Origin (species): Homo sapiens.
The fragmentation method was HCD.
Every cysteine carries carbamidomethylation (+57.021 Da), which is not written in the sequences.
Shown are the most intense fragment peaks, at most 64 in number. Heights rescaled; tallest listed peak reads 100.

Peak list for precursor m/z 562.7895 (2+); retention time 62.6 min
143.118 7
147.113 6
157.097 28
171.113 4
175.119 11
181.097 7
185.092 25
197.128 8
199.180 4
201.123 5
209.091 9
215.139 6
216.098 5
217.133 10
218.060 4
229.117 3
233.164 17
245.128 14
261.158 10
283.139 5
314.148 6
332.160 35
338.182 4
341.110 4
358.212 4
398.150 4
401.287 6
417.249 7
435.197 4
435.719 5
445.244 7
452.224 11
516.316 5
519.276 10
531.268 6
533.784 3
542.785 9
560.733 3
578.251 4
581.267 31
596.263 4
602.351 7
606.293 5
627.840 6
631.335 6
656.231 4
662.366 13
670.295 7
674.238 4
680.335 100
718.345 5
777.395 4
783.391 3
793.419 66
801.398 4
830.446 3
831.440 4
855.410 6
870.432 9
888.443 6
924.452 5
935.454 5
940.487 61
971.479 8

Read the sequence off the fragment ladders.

The precursor has m/z 562.7895 and charge 2+, which gives a neutral mass of 1123.564 Da.

Reading from the C-terminal end, the y series starts at water plus a proton (19.018):
y1 175.119: +156.101 = R
y2 338.182: +163.063 = Y
y3 452.224: +114.042 = N
y4 581.267: +129.043 = E
y5 680.335: +99.068 = V
y6 793.419: +113.084 = L/I
y7 940.487: +147.068 = F
From: last y ion; to: whole peptide (MH+); difference: 184.08 = perhaps P + S (order unknown)

Take a proton (1.007) as the start and read the b series from the N-terminus:
b2 185.092: +184.085 = perhaps P + S (order unknown)
b3 332.160: +147.068 = F
b4 445.244: +113.084 = L/I

These steps get as far as [184.085]FLVENYR, leaving the gaps open. L stands for leucine or isoleucine, which have the same mass.

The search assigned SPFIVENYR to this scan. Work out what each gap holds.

- SP: calculated 184.085, observed 184.085
Its calculated mass is 1123.566 Da, and the precursor gives 1123.564.

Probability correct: 99%
Matched peaks: 680.335 [y5] | 793.419 [y6] | 940.487 [y7] | 332.160 [b3] | 581.267 [y4] | 157.097 [a2] | 185.092 [b2] | 233.164 [int FI-CO] | 245.128 [int PF] | 175.119 [y1] | 452.224 [y3] | 217.133 [int PF-CO] | 519.276 [y8++] | 261.158 [int FI] | 445.244 [b4] | 417.249 [a4] | 314.148 [b3-H2O] | 201.123 [int VE-CO] | 338.182 [y2] | 435.197 [y3-NH3] | 358.212 [int PFI] | 229.117 [int VE]